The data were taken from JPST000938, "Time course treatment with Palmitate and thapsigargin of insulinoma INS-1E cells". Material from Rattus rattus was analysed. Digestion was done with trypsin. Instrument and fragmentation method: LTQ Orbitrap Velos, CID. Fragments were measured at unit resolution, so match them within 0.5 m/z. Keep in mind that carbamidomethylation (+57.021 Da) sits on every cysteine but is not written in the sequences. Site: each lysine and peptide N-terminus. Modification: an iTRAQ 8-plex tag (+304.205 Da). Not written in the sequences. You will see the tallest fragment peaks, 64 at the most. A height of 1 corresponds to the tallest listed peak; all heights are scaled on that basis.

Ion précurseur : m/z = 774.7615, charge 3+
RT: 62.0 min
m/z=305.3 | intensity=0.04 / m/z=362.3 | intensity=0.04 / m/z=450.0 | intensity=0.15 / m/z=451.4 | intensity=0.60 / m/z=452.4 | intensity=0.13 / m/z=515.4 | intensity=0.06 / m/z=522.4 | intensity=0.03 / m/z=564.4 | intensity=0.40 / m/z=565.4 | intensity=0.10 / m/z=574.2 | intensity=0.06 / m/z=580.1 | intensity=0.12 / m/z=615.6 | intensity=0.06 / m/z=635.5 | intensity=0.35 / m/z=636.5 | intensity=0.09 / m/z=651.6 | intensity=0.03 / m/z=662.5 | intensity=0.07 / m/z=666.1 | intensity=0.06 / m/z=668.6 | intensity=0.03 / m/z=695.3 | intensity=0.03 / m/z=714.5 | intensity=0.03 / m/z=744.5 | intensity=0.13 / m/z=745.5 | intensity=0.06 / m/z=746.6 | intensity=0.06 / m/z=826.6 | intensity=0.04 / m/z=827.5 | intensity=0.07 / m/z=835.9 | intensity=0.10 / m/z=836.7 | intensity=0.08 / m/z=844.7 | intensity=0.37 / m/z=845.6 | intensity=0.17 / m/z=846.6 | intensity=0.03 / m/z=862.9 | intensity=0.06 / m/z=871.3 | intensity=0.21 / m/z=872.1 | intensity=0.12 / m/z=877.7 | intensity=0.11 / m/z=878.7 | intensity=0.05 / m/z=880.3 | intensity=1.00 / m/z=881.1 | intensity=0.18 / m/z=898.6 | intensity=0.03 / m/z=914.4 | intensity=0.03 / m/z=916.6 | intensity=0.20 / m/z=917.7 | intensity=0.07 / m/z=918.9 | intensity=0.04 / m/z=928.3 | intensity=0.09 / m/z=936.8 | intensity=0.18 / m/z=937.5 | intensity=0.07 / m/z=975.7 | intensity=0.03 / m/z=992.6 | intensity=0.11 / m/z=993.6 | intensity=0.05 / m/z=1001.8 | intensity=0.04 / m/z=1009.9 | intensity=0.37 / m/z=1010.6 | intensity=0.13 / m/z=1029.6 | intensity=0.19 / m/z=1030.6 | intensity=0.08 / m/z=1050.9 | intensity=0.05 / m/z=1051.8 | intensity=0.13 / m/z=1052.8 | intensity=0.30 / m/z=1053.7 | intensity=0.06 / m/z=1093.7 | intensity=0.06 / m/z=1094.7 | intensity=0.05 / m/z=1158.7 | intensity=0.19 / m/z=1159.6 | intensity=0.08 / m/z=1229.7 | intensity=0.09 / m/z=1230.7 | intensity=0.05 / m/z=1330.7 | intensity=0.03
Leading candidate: GPDGLTALEATDNQAIK
Reliability: firm, 99%
Molecular formula: C86[13C]14H168N26[15N]2O34 | Theoretical neutral mass: 2321.2688 Da | Explained intensity: 64% | Cleavages seen: 11 of 16 | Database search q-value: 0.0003 | Observed mass: 2321.263 Da | Residues the ladder does not order: P2-L5, T6-A7, N13-Q14
Peak assignments:
m/z=305.3 | intensity=0.04 | ann=unknown / m/z=362.3 | intensity=0.04 | ann=b1 / m/z=450.0 | intensity=0.15 | ann=unknown / m/z=451.4 | intensity=0.60 | ann=y1 / m/z=452.4 | intensity=0.13 | ann=y1 isotope / m/z=515.4 | intensity=0.06 | ann=b8^2+ / m/z=522.4 | intensity=0.03 | ann=unknown / m/z=564.4 | intensity=0.40 | ann=y2 / m/z=565.4 | intensity=0.10 | ann=y2 isotope / m/z=574.2 | intensity=0.06 | ann=unknown / m/z=580.1 | intensity=0.12 | ann=b9^2+ / m/z=615.6 | intensity=0.06 | ann=b10^2+ / m/z=635.5 | intensity=0.35 | ann=y3 / m/z=636.5 | intensity=0.09 | ann=y3 isotope / m/z=651.6 | intensity=0.03 | ann=unknown / m/z=662.5 | intensity=0.07 | ann=unknown / m/z=666.1 | intensity=0.06 | ann=b11^2+ / m/z=668.6 | intensity=0.03 | ann=unknown / m/z=695.3 | intensity=0.03 | ann=unknown / m/z=714.5 | intensity=0.03 | ann=b12-H2O^2+ / m/z=744.5 | intensity=0.13 | ann=b5 / m/z=745.5 | intensity=0.06 | ann=unknown / m/z=746.6 | intensity=0.06 | ann=unknown / m/z=826.6 | intensity=0.04 | ann=unknown / m/z=827.5 | intensity=0.07 | ann=b6-H2O / m/z=835.9 | intensity=0.10 | ann=unknown / m/z=836.7 | intensity=0.08 | ann=unknown / m/z=844.7 | intensity=0.37 | ann=b14^2+ / m/z=845.6 | intensity=0.17 | ann=unknown / m/z=846.6 | intensity=0.03 | ann=unknown / m/z=862.9 | intensity=0.06 | ann=unknown / m/z=871.3 | intensity=0.21 | ann=unknown / m/z=872.1 | intensity=0.12 | ann=unknown / m/z=877.7 | intensity=0.11 | ann=y5 / m/z=878.7 | intensity=0.05 | ann=y5 isotope / m/z=880.3 | intensity=1.00 | ann=b15^2+ / m/z=881.1 | intensity=0.18 | ann=unknown / m/z=898.6 | intensity=0.03 | ann=b7-H2O / m/z=914.4 | intensity=0.03 | ann=unknown / m/z=916.6 | intensity=0.20 | ann=b7 / m/z=917.7 | intensity=0.07 | ann=b7 isotope / m/z=918.9 | intensity=0.04 | ann=unknown / m/z=928.3 | intensity=0.09 | ann=unknown / m/z=936.8 | intensity=0.18 | ann=b16^2+ / m/z=937.5 | intensity=0.07 | ann=unknown / m/z=975.7 | intensity=0.03 | ann=unknown / m/z=992.6 | intensity=0.11 | ann=y6 / m/z=993.6 | intensity=0.05 | ann=y6 isotope / m/z=1001.8 | intensity=0.04 | ann=unknown / m/z=1009.9 | intensity=0.37 | ann=unknown / m/z=1010.6 | intensity=0.13 | ann=unknown / m/z=1029.6 | intensity=0.19 | ann=b8 / m/z=1030.6 | intensity=0.08 | ann=b8 isotope / m/z=1050.9 | intensity=0.05 | ann=unknown / m/z=1051.8 | intensity=0.13 | ann=unknown / m/z=1052.8 | intensity=0.30 | ann=unknown / m/z=1053.7 | intensity=0.06 | ann=unknown / m/z=1093.7 | intensity=0.06 | ann=y7 / m/z=1094.7 | intensity=0.05 | ann=y7 isotope / m/z=1158.7 | intensity=0.19 | ann=b9 / m/z=1159.6 | intensity=0.08 | ann=b9 isotope / m/z=1229.7 | intensity=0.09 | ann=b10 / m/z=1230.7 | intensity=0.05 | ann=b10 isotope / m/z=1330.7 | intensity=0.03 | ann=b11